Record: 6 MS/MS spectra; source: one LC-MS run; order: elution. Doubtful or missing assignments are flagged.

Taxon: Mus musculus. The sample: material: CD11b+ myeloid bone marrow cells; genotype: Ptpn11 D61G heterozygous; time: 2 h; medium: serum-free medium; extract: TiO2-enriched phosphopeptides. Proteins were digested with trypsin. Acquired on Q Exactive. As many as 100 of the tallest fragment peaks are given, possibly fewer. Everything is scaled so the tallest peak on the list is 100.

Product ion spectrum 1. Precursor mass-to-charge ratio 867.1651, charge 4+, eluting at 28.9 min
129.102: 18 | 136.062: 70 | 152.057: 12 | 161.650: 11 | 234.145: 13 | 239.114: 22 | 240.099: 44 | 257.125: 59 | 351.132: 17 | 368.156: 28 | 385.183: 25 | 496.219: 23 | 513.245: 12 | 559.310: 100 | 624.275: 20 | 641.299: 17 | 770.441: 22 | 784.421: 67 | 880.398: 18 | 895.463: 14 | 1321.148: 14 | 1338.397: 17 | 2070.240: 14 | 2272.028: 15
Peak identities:
257.125 → b_2
240.099 → b_2-NH3
368.156 → b_3-NH3
385.183 → b_3
496.219 → b_4-NH3
239.114 → b_2-H2O
624.275 → b_5-NH3
880.398 → b_7-NH3
641.299 → b_5
513.245 → b_4
Best match: QQQQQQQQQQQQQQQHSAVLAVS(ph)PSQNPR isolated at M+2 - 50%; or none of these - 50%

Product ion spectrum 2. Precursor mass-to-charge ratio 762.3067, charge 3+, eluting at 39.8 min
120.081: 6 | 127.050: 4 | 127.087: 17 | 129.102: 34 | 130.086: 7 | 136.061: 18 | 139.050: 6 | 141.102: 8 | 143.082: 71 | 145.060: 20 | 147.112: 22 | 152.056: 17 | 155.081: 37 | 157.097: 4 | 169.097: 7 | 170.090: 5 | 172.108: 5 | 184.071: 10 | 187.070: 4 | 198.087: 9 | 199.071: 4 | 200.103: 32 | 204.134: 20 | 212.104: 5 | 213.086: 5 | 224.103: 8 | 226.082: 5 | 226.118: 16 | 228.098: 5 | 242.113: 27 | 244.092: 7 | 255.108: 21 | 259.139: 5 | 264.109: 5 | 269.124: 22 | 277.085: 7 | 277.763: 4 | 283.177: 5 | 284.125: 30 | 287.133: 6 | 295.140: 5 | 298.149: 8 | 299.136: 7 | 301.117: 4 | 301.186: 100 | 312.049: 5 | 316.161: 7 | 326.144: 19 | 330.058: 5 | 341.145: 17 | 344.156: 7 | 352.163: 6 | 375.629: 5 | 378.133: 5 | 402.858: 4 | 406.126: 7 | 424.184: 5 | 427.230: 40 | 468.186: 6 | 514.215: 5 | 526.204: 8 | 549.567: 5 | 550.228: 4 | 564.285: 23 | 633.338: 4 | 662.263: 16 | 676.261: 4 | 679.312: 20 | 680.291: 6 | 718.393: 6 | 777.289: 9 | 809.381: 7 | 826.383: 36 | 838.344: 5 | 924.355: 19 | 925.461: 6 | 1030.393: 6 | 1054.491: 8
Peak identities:
301.186 → y_3
143.082 → b_2
427.230 → y_5-H3PO4
155.081 → int GP
826.383 → y_8-H3PO4
129.102 → y_1-H2O
200.103 → b_3
284.125 → int PAD
242.113 → int SGP
564.285 → y_6-H3PO4
269.124 → b_4-H2O
147.112 → y_1
204.134 → y_2
145.060 → int GS
679.312 → y_7-H3PO4
326.144 → b_5-H2O
924.355 → y_8
127.087 → int GP-CO
341.145 → int GPAD
662.263 → y_6
226.118 → int GPA
777.289 → y_7
224.103 → int SGP-H2O
1054.491 → y_10-H3PO4
141.102 → int PA-CO
130.086 → y_1-NH3
299.136 → int GSGP
277.085 → int EM(ox)
406.126 → int EM(ox)E
316.161 → a_5
169.097 → int PA
344.156 → b_5
287.133 → b_4
120.081 → imm F
925.461 → y_9-H3PO4
468.186 → y_4
283.177 → y_3-H2O
838.344 → y_15-H3PO4^2+
259.139 → a_4
514.215 → int PADTE
226.082 → y_4-NH3^2+
378.133 → int TEM(ox)
172.108 → a_3
187.070 → int AD
127.050 → int GS-H2O
Best match: AAGSGPADTEM(ox)EEVFDHGS(ph)PGK - 99%
Modifications: oxidation on M11 and phosphorylation on S19; Formula: C91H138N25O40PS; Protein match: SWI/SNF-related matrix-associated actin-dependent regulator of chromatin subfamily A member 5 (Smarca5, Q91ZW3); Taxon: Mus musculus; Cleavage: one end was not made by the enzyme; Order not shown by the fragments: P6-V14, H17-G18

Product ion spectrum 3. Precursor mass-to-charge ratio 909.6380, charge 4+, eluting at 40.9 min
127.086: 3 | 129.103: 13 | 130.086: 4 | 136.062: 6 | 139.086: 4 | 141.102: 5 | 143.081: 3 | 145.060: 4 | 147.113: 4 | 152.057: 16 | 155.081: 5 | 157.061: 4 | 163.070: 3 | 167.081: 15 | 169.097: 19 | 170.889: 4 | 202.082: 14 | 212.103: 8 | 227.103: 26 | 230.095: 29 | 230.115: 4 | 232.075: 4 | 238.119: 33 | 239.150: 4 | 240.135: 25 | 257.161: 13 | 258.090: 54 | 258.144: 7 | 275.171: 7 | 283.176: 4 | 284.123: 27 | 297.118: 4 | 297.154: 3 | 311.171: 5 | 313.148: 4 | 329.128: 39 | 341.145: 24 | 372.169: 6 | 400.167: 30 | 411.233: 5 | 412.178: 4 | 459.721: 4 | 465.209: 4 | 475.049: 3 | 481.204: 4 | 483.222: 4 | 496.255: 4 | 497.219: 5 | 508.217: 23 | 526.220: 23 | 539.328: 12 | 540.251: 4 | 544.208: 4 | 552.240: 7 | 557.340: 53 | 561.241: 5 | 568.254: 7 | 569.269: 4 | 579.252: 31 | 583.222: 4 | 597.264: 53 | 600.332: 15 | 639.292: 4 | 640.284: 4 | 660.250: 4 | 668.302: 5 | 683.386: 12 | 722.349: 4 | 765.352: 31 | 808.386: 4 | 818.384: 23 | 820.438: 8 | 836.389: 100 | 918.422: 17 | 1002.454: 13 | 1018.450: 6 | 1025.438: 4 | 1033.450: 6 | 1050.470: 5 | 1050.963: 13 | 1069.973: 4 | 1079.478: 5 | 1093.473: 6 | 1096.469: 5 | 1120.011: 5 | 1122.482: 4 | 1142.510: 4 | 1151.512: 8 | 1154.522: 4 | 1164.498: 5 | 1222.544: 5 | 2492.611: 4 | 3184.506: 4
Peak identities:
836.389 → b_11
258.090 → int PC(cam)
597.264 → b_8
557.340 → y_5
329.128 → int APC(cam)
579.252 → b_8-H2O
765.352 → b_10
400.167 → int AAPC(cam)
230.095 → int PC(cam)-CO
284.123 → int GPE
227.103 → int PE
240.135 → int AAP
341.145 → b_4
526.220 → b_7
508.217 → b_7-H2O
818.384 → b_11-H2O
169.097 → int AP
918.422 → y_8
202.082 → int GSG
1050.963 → y_19-H3PO4^2+ M+1
257.161 → y_2-H2O
129.103 → y_1-H2O
683.386 → y_7-H3PO4
820.438 → y_8-H3PO4
212.103 → b_3
568.254 → int PAAPC(cam)A
275.171 → y_2
258.144 → y_2-NH3
1093.473 → b_13
1033.450 → y_9
411.233 → int PGKQ
497.219 → int PAAPC(cam)
1164.498 → b_14
155.081 → int GP
141.102 → int AP-CO
1050.470 → y_19-H3PO4^2+
311.171 → int AAPA
569.269 → a_8
283.176 → int PGK
145.060 → int GS
483.222 → int PEGGAA
313.148 → a_4
130.086 → y_1-NH3
232.075 → int C(cam)A
147.113 → y_1
143.081 → int AA
297.154 → int GAAP
127.086 → int GP-CO
Best match: GGPEGGAAPAAPC(cam)AAGSGPADTEM(ox)EEVFDHGS(ph)PGKQK isolated at M+2 - 98%
Modifications: carbamidomethylation on C13, oxidation on M24 and phosphorylation on S32; Formula: C147H226N43O59PS2; Protein match: SWI/SNF-related matrix-associated actin-dependent regulator of chromatin subfamily A member 5 (Smarca5, Q91ZW3); Taxon: Mus musculus; Order not shown by the fragments: G1-P3, G5-A7, P9-A10, P12-C13, A15-F28, H30-S32, P33-K35

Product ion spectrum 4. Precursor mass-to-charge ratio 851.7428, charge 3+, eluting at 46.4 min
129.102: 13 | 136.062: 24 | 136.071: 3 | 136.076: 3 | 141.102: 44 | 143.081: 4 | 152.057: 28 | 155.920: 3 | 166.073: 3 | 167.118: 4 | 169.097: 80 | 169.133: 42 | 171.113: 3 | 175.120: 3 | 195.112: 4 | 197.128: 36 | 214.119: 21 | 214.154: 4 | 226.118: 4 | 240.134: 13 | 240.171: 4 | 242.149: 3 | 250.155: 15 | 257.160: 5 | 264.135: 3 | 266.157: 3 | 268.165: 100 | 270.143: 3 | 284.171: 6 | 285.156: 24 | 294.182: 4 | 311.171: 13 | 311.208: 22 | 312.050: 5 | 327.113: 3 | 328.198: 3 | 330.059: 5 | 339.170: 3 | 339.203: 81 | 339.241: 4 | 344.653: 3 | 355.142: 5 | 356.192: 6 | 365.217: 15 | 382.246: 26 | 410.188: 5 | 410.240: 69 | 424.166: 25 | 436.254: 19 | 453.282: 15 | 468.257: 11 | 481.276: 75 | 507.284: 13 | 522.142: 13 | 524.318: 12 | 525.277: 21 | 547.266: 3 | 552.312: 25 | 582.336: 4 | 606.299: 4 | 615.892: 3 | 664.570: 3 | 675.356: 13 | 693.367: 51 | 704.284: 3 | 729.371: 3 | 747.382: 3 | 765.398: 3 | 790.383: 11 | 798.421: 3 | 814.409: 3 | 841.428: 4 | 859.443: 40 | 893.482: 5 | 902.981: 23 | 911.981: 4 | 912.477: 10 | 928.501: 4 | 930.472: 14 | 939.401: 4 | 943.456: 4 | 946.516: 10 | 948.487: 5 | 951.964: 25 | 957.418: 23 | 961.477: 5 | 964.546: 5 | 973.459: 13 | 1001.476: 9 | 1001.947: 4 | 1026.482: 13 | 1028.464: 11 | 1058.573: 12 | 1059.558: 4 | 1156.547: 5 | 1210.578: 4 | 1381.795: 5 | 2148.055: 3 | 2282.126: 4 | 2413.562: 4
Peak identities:
268.165 → b_3
339.203 → b_4
169.097 → b_2
481.276 → b_6
410.240 → b_5
693.367 → y_7
141.102 → a_2
169.133 → int PV-CO
859.443 → y_9-H3PO4
197.128 → int PV
382.246 → a_5
951.964 → y_18-H3PO4^2+
552.312 → b_7
285.156 → int AAAA
957.418 → y_9
311.208 → a_4
214.119 → int AAA
525.277 → y_5
250.155 → b_3-H2O
453.282 → a_6
930.472 → y_10-H3PO4
675.356 → y_7-H2O
129.102 → y_1-H2O
240.134 → int AAP
311.171 → int AAAP
522.142 → int PPC(cam)S(ph)
1058.573 → y_11-H3PO4
524.318 → a_7
1028.464 → y_10
468.257 → y_4
284.171 → y_2
355.142 → int PPC(cam)
1381.795 → y_14-H3PO4
1156.547 → y_11
226.118 → y_4-NH3^2+
143.081 → int AA
167.118 → int PP-CO
240.171 → a_3
939.401 → y_9-H2O
195.112 → int PP
547.266 → int PAGPSH
242.149 → int VAA
171.113 → int VA
Best match: APVAAAAPPC(cam)S(ph)PLLKAPS(ph)PAGPSHK isolated at M+1 - 99%
Modifications: carbamidomethylation on C10, phosphorylation on S11 and phosphorylation on S18; Formula: C107H176N30O36P2S; Protein match: CCAAT/enhancer-binding protein epsilon (Cebpe, Q6PZD9); Taxon: Mus musculus; Order not shown by the fragments: A1-P2, P8-L14, P17-S18, P19-A20, P22-S23, H24-K25

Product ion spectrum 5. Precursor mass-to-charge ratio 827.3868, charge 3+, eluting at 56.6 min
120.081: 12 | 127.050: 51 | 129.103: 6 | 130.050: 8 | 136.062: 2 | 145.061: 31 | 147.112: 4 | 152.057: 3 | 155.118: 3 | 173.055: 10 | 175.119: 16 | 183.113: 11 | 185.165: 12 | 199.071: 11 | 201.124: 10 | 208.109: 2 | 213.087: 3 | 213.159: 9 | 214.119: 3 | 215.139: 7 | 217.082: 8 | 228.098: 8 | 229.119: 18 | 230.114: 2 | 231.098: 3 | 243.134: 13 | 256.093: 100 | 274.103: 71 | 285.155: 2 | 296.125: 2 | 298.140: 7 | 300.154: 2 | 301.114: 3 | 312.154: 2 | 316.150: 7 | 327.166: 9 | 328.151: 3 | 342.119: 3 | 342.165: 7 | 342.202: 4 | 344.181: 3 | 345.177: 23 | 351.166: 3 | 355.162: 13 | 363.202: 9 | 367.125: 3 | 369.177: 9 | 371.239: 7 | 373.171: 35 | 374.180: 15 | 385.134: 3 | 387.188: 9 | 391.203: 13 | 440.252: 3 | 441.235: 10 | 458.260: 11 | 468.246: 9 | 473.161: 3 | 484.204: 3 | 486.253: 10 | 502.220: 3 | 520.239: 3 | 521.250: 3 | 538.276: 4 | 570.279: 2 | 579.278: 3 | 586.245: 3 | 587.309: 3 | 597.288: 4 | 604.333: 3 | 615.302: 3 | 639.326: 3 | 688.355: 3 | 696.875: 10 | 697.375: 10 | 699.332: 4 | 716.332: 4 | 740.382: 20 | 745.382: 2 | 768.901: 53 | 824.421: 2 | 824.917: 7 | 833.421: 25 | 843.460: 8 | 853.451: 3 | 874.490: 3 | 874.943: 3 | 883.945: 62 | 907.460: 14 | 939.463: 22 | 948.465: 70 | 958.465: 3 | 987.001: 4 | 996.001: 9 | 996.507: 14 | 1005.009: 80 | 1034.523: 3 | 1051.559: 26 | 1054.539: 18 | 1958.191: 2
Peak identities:
256.093 → b_3-H2O
1005.009 → y_18-H3PO4^2+
274.103 → b_3
948.465 → y_17-H3PO4^2+
883.945 → y_16-H3PO4^2+
768.901 → y_14-H3PO4^2+
127.050 → b_2-H2O
373.171 → b_4
145.061 → b_2
1051.559 → y_9-H3PO4
833.421 → y_15-H3PO4^2+
345.177 → a_4
740.382 → y_6-H3PO4
229.119 → int EV
1054.539 → y_19-H3PO4^2+
175.119 → y_1
996.507 → b_19^2+ M+1
355.162 → b_4-H2O
243.134 → int LE
391.203 → y_3-H3PO4
185.165 → int VL-CO
120.081 → imm F
199.071 → int SE-H2O
458.260 → a_5
486.253 → b_5
697.375 → y_12-H3PO4^2+ M+1
696.875 → y_12-H3PO4^2+
201.124 → int EV-CO
213.159 → int VL
468.246 → b_5-H2O
996.001 → b_19^2+
217.082 → int SE
298.140 → int SEV-H2O
215.139 → int TL
316.150 → int SEV
538.276 → y_4-H3PO4
342.202 → int EVL
597.288 → b_6-H2O
987.001 → b_19-H2O^2+
716.332 → b_7
344.181 → int LET
639.326 → y_5-H3PO4
604.333 → y_10-H3PO4^2+
231.098 → int ET
615.302 → b_6
342.119 → y_2
213.087 → int ET-H2O
853.451 → y_7-H3PO4
688.355 → a_7
Best match: GSEVLETEGSGQRPTLTTFFS(ph)R isolated at M+1 - 98%
Modifications: phosphorylation on S21; Formula: C103H164N29O40P; Protein match: Leukosialin (Spn, P15702); Taxon: Mus musculus; Order not shown by the fragments: G1-S2, E8-F19

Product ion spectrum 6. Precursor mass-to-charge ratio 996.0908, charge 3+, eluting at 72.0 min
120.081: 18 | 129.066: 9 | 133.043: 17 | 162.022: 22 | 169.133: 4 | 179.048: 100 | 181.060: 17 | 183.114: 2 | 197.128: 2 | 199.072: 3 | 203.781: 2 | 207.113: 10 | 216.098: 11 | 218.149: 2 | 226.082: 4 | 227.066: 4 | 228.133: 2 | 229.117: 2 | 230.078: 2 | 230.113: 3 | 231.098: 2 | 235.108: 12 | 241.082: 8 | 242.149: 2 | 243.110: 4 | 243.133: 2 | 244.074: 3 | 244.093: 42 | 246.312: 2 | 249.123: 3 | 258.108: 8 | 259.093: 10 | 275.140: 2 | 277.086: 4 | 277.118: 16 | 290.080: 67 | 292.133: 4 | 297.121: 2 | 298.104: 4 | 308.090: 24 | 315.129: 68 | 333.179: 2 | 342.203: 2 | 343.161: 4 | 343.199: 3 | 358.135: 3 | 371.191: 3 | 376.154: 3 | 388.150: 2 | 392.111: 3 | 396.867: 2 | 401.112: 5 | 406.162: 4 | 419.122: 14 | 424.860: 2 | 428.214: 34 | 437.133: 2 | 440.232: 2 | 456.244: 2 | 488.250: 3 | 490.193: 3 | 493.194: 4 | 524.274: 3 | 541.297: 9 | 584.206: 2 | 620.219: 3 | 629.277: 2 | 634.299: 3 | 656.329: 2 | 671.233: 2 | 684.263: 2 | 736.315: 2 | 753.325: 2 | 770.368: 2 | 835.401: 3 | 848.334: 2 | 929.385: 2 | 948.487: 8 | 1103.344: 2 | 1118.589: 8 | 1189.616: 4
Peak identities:
179.048 → y_1
315.129 → b_3
290.080 → y_2-H2O
244.093 → b_2
428.214 → b_4
308.090 → y_2
120.081 → imm F
133.043 → imm C(cam)
277.118 → int FE
419.122 → y_3-H2O
235.108 → int SF
216.098 → a_2
259.093 → int EE
207.113 → int SF-CO
541.297 → b_5
241.082 → int EE-H2O
226.082 → b_2-H2O
277.086 → int M(ox)E
227.066 → b_2-NH3
298.104 → b_3-NH3
243.110 → int NQ
343.161 → int IND
493.194 → int SFEE
406.162 → int FEE
376.154 → int DIM(ox)
392.111 → int M(ox)ED
249.123 → int FE-CO
358.135 → int NQD
490.193 → int NDIM(ox)
524.274 → b_5-NH3
671.233 → y_5
437.133 → y_3
242.149 → int QL
297.121 → b_3-H2O
388.150 → int FEE-H2O
456.244 → int LIND
230.078 → int ND
228.133 → int IN
229.117 → int DI
231.098 → int EE-CO
584.206 → y_4
770.368 → b_7
Best match: NEALINDIM(ox)EDLDTNQDNQLSFEEC(cam) - 90%
Modifications: oxidation on M9 and carbamidomethylation on C25; Formula: C121H188N32O52S2; Protein match: Protein S100-A9 (S100a9, P31725); Taxon: Mus musculus; Cleavage: one end was not made by the enzyme; Order not shown by the fragments: N1-E2, N6-D7, I8-L20